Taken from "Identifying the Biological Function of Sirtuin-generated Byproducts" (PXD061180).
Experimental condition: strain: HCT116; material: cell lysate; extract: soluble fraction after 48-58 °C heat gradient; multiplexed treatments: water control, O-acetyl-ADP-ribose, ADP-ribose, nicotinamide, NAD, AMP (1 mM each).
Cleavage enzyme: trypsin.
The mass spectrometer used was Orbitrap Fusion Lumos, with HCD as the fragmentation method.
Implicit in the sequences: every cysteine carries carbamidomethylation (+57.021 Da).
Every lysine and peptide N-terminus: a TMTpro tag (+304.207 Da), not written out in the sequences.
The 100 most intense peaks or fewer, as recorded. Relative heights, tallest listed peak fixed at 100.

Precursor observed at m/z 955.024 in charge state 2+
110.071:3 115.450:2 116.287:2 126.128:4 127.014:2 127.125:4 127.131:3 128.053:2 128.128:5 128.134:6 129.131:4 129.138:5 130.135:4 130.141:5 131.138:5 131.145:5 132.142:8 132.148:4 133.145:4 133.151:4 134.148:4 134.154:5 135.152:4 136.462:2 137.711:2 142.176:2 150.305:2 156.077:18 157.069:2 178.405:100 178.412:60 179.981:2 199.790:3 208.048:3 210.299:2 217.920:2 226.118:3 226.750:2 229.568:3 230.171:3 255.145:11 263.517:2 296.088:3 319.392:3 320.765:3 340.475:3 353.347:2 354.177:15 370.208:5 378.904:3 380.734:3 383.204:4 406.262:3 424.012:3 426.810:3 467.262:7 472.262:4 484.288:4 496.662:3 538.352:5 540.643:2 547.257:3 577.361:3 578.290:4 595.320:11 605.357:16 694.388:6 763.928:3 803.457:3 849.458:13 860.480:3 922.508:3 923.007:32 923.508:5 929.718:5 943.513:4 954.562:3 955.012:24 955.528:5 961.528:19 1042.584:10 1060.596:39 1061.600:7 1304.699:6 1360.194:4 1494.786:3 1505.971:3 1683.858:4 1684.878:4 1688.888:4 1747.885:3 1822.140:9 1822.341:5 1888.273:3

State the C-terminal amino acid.
Histidine (H)

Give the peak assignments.
| m/z | ion |
|---|---|
| 156.08 | y1 +H |
| 255.15 | y2 +V |
| 383.20 | y3 +Q |
| 849.46 | y7 |
| 1304.70 | y12 |
| 406.26 | b1 +T |
| 605.36 | b4 +AGA |
| 803.46 | b6 +PT |
| 860.48 | b7 +G |
| 961.53 | b8 +T |
| 1060.60 | b9 +V |
| 595.32 | y11-H2O 2+ |
| 943.51 | b8-H2O |
| 1042.58 | b9-H2O |
| 577.36 | a4 |
| 226.12 | GAP internal |
| 354.18 | PQQ internal |
| 370.21 | QQL internal |
| 467.26 | PQQL internal |
| 694.39 | PQQLQV internal |
| 110.07 | imm H |
| 126.13 | reporter ion |
| 127.13 | reporter ion |
| 127.13 | reporter ion |
| 128.13 | reporter ion |
| 128.13 | reporter ion |
| 129.13 | reporter ion |
| 129.14 | reporter ion |
| 130.14 | reporter ion |
| 130.14 | reporter ion |
| 131.14 | reporter ion |
| 131.15 | reporter ion |
| 132.14 | reporter ion |
| 132.15 | reporter ion |
| 133.15 | reporter ion |
| 133.15 | reporter ion |
| 134.15 | reporter ion |
| 134.15 | reporter ion |
| 135.15 | reporter ion |
| 1061.60 | b9 isotope |

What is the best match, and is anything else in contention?
TAGAPTGTVPQQLQVH
Match confidence: very strong, 99%

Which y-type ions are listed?
y1, y2, y3, y7 and y12.

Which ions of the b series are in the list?
b1, b4, b6, b7, b8 and b9.